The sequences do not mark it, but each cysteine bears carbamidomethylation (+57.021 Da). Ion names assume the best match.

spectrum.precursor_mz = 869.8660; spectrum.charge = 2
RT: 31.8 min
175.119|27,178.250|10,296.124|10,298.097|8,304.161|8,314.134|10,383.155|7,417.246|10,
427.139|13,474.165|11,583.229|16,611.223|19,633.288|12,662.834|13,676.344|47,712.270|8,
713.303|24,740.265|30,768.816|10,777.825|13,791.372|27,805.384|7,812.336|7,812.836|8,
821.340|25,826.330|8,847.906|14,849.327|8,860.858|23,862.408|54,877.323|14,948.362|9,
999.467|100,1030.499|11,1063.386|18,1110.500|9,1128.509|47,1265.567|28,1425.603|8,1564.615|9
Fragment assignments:
| m/z | ion |
|---|---|
| 175.119 | y1 |
| 304.161 | y2 |
| 417.246 | y3 |
| 676.344 | y5 |
| 791.372 | y6 |
| 862.408 | y7 |
| 999.467 | y8 |
| 1128.509 | y9 |
| 1265.567 | y10 |
| 633.288 | y10(2+) |
| 1425.603 | y11 |
| 713.303 | y11(2+) |
| 777.825 | y12(2+) |
| 821.340 | y13(2+) |
| 314.134 | b3 |
| 474.165 | b4 |
| 611.223 | b5 |
| 740.265 | b6 |
| 877.323 | b7 |
| 948.362 | b8 |
| 1063.386 | b9 |
| 1564.615 | b13 |
| 1110.500 | y9-18 |
| 768.816 | y12-18(2+) |
| 812.336 | y13-18(2+) |
| 296.124 | b3-18 |
| 583.229 | a5 |
| 712.270 | a6 |
| 849.327 | a7 |
| 860.858 | p-18(2+) |
| 298.097 | int CH |
| 427.139 | int ECH |
| 812.836 | y13-18(2+) isotope |
Candidate: PSECHEHADCVLER, probability 0.99
Mods: only the fixed ones
Molecular formula: C69H107N23O26S2
Mass error: -1.4 ppm
Share of listed intensity explained: 91%
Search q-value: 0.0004
Taxon: Homo sapiens
Residues whose order the peaks leave open: C10-V11

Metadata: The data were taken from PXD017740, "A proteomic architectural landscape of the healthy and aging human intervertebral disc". Species of origin: Homo sapiens. The sample: material: intervertebral disc; extract: 4M guanidine hydrochloride extract, tryptic peptides; fraction: high pH reversed-phase fraction 2. Digestion protease: trypsin. Fragmentation: HCD; instrument: Orbitrap Fusion Lumos.